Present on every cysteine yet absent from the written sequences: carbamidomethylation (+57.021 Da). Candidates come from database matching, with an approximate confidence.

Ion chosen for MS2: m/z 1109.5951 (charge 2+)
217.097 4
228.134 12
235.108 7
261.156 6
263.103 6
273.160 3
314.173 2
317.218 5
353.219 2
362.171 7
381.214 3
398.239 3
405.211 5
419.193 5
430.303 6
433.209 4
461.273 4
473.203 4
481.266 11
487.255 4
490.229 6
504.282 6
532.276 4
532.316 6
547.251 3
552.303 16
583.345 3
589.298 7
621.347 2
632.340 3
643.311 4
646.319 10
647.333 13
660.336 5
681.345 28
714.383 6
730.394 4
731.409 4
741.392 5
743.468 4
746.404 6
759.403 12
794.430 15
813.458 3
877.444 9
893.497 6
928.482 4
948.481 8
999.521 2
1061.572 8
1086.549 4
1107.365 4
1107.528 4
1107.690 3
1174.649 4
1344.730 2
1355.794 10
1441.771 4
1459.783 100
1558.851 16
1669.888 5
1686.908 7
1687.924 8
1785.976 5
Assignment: GIN[+0.9840]FVQVPTSLLAMVDASIGGK (probable, 95%)
Modified residues: deamidation on N3
Molecular formula: C99H164N24O31S
Theoretical neutral mass: 2217.1715 Da
Explained intensity: 60%
Bond coverage: 12 of 21
Protein match: 3-dehydroquinate synthase (aroB, P73997)
Residues: 123-144
Precursor neutral mass: 2217.176 Da
Stretches of unproven order: G1-F4, P8-S10, D16-A17, S18-I19, G20-K22
Interpreted peaks:
228.134  int(VQ)
235.108  int(N[+0.9840]F-CO)
261.156  y3
263.103  int(N[+0.9840]F)
362.171  int(N[+0.9840]FV)
405.211  a4
433.209  b4
461.273  y5
490.229  int(N[+0.9840]FVQ)
504.282  a5
532.276  b5
583.345  int(PTSLLA)
632.340  a6
643.311  b6-NH3
647.333  y7
660.336  b6
730.394  y15++
731.409  a7
741.392  b7-H2O
746.404  y8
759.403  b7
877.444  y9
893.497  y18++
948.481  y10
1061.572  y11
1174.649  y12
1344.730  y14-H2O
1441.771  y15-H2O
1459.783  y15
1558.851  y16
1669.888  y17-NH3
1785.976  y18

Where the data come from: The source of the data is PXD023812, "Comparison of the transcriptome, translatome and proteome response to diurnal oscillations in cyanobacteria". Organism of origin: Synechocystis sp. PCC 6803 substr. GT-I. Sample details: strain: PCC 6803 substrain GT-I; material: cells; medium: BG-11; setting: turbidostat photobioreactor, artificial day-night light regime, 7% CO2. The proteins were cleaved with trypsin. Measured on Q Exactive HF (HCD).